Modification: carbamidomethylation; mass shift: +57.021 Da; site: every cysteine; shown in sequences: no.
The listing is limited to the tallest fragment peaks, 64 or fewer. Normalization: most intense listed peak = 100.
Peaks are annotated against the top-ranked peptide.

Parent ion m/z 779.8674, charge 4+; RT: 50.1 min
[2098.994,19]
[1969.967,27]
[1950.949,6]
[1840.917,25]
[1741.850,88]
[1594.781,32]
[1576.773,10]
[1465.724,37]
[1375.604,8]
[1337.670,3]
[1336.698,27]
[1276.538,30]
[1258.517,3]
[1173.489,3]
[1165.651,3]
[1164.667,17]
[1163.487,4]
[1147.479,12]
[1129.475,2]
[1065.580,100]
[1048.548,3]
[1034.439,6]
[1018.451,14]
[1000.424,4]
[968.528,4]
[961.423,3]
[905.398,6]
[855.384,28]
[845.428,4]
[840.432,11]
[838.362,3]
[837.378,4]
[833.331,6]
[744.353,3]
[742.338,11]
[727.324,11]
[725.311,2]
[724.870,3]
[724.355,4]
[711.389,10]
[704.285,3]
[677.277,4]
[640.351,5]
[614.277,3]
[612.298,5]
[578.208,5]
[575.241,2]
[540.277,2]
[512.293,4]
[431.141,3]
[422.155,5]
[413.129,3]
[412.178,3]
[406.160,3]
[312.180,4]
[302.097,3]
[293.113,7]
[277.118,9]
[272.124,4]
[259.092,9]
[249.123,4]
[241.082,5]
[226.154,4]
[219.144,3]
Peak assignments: 312.180: y(2), 512.293: y(4), 640.351: y(5), 711.389: y(6), 840.432: y(7), 968.528: y(8), 1065.580: y(9), 1336.698: y(12), 1594.781: y(14), 1741.850: y(15), 1840.917: y(16), 1969.967: y(17), 2098.994: y(18), 612.298: b(6), 727.324: b(7), 855.384: b(8), 1018.451: b(9), 1147.479: b(10), 1276.538: b(11), 1375.604: b(12), 1048.548: y(9)-NH3, 1576.773: y(14)-H2O, 837.378: b(8)-H2O, 838.362: b(8)-NH3, 1129.475: b(10)-H2O, 1258.517: b(11)-H2O, 226.154: KP internal, 241.082: EE-H2O internal, 249.123: FE-CO internal, 259.092: EE internal, 272.124: GDV internal, 277.118: FE internal, 293.113: YE internal, 302.097: EGD internal, 406.160: FEE internal, 422.155: YEE internal, 431.141: EEGD internal, 704.285: PADQYE internal
Match: (+42.01)-ASDKPADQYEEVFEEGDVPKEAQTVHR, 99%
Modified residues: acetylation on the N-terminus
Formula: C134H202N36O50
Precursor mass error: +1.1 ppm
Intensity explained: 79%
Backbone bonds with an ion: 16 of 26
From protein: Pyruvate carboxylase (SMACR_05967, A0A8S8ZUM7)
Location: 2-28
Species: Sordaria macrospora
Order not shown by the fragments: A1-A6, G16-V18, T24-V25, H26-R27

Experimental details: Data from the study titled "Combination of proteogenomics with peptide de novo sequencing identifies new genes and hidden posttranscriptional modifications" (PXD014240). Organism(s): Sordaria macrospora. Experimental condition: strain: R19027 (wild type); genotype: wild type; genome: PRJNA391581; material: mycelium; time: 7 days; medium: BMM liquid medium; method: trypsin digestion, pH 8. The digesting enzyme was trypsin.